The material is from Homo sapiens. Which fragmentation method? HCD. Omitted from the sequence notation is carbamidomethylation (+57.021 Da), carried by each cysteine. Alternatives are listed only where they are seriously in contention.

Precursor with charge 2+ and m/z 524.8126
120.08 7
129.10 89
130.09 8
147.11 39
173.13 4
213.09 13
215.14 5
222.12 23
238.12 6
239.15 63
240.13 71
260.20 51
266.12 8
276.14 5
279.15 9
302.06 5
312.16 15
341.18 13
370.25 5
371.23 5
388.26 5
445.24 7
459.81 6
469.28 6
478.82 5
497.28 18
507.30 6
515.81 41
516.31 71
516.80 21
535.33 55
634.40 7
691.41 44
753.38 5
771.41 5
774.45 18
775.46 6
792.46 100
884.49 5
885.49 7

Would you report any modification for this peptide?
The answer is no.

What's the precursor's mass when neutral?
1047.611 Da, calculated as (m/z − 1.00728) × 2.

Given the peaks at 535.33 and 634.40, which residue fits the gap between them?
A gap of 99.07 fits valine (V), residue mass 99.07.

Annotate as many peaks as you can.
120.08: imm F; 129.10: y1-H2O; 130.09: y1-NH3; 147.11: y1; 239.15: b2-H2O; 240.13: b2-NH3; 260.20: y2; 276.14: internal-FQ; 341.18: b3-NH3; 370.25: y3-H2O; 371.23: y3-NH3; 388.26: y3; 497.28: b5-NH3; 515.81: prec-H2O 2+; 516.31: prec-NH3 2+; 535.33: y4; 634.40: y5; 691.41: y6; 771.41: b7-H2O; 774.45: y7-H2O; 792.46: y7; 885.49: b8-NH3

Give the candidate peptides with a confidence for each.
  QKTGVFQLK: 99%